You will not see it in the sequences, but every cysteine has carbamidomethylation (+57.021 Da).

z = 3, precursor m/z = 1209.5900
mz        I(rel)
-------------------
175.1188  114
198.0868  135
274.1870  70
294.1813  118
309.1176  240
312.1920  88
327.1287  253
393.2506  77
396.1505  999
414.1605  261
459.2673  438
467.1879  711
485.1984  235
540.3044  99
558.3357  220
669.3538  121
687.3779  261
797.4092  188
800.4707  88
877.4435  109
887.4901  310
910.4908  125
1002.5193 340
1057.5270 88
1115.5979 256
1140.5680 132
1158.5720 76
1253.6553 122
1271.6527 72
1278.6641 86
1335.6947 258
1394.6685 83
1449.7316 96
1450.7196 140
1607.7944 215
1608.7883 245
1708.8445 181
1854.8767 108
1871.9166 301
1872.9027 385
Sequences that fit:
#1 (-17.03)-QSQSAPLTVEEQIM(+15.99)TIYTGTNGYLDSLEVGQVR (99%)
Molecular formula: C156H248N40O57S
Theoretical neutral mass: 3625.7458 Da
Precursor mass error: +0.7 ppm
Share of listed intensity explained: 80%
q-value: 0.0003
Measured neutral mass: 3625.748 Da
Stretches of unproven order: Q1-Q3, P6-I13, M14-I16, G19-T20, G30-Q31
Peaks accounted for: 175.1188 y1, 274.1870 y2, 294.1813 int. PLT-H2O, 309.1176 b3-H2O, 312.1920 int. PLT, 327.1287 b3, 396.1505 b4-H2O, 414.1605 b4, 459.2673 y4, 467.1879 b5-H2O, 485.1984 b5, 540.3044 int. PLTVE, 558.3357 y5, 687.3779 y6, 800.4707 y7, 877.4435 b9-H2O, 887.4901 y8, 1002.5193 y9, 1115.5979 y10, 1278.6641 y11, 1335.6947 y12, 1394.6685 b13, 1449.7316 y13, 1607.7944 y15, 1608.7883 y15 M+1, 1708.8445 y16, 1854.8767 y17-NH3, 1871.9166 y17

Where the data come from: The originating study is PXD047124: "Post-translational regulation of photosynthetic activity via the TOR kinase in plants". The sample comes from Nicotiana benthamiana. Proteolytic enzyme: trypsin. Recorded with HCD fragmentation (instrument: Q Exactive).